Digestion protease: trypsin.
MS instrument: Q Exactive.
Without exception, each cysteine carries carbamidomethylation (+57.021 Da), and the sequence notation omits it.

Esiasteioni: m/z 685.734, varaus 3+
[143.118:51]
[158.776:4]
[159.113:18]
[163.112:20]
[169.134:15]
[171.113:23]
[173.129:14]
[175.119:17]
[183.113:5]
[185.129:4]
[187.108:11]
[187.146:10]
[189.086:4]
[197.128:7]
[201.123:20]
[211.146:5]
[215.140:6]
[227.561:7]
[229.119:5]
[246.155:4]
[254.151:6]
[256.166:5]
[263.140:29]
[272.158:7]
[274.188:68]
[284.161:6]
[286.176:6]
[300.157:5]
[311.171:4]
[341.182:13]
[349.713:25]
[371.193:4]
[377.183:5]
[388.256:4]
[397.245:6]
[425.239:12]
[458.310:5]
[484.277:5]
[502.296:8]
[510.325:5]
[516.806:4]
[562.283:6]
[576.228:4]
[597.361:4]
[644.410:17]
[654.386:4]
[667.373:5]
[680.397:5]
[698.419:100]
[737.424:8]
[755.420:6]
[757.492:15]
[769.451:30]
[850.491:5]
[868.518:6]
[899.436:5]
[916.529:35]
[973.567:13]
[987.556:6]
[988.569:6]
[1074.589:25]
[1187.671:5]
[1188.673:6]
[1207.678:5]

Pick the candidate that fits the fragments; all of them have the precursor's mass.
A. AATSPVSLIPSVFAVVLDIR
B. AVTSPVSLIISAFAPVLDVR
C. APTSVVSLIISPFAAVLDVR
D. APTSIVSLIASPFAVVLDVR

B, i.e. AVTSPVSLIISAFAPVLDVR.

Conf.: 99%
Peak annotations:
* 698.42 = y6
* 274.19 = y2
* 143.12 = a2
* 916.53 = y8
* 769.45 = y7
* 349.71 = y6++
* 1074.59 = y10
* 171.11 = b2
* 201.12 = internal VT
* 159.11 = internal VS-CO
* 175.12 = y1
* 169.13 = internal PV-CO
* 173.13 = internal VT-CO
* 341.18 = b4-H2O
* 425.24 = internal PVLD
* 187.11 = internal VS
* 737.42 = b8-H2O
* 502.30 = y4
* 197.13 = internal PV
* 272.16 = b3
* 1188.67 = y11 13C
* 755.42 = b8
* 397.25 = internal PVSL
* 868.52 = b9
* 284.16 = internal SPV
* 987.56 = y9
* 254.15 = b3-H2O
* 1187.67 = y11
* 850.49 = b9-H2O
* 510.33 = internal PVSLI
* 183.11 = internal VT-H2O
* 680.40 = y6-H2O
* 229.12 = internal LD
* 377.18 = internal SAFA
* 189.09 = internal TS
* 371.19 = internal SPVS